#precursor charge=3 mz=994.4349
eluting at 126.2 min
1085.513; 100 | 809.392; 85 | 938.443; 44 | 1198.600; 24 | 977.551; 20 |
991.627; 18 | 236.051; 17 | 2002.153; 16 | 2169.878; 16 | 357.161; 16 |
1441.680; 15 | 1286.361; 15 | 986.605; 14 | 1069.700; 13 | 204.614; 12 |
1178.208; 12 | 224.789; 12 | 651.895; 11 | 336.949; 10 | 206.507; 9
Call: C[Carbamidomethyl]PVC[Carbamidomethyl]C[Carbamidomethyl]STFTDLEANQLFEPMTGTFR, 60%
Precursor neutral mass: 2980.283 Da
Matched peaks:
357.16: b3+
938.44: y8+
1085.51: y9+
1198.60: y10+

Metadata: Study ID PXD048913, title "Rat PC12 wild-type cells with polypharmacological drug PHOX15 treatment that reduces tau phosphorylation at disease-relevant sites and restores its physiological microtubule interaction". Biological source: Rattus norvegicus. Digestion of the proteins employed trypsin. Instrument for these spectra: Q Exactive.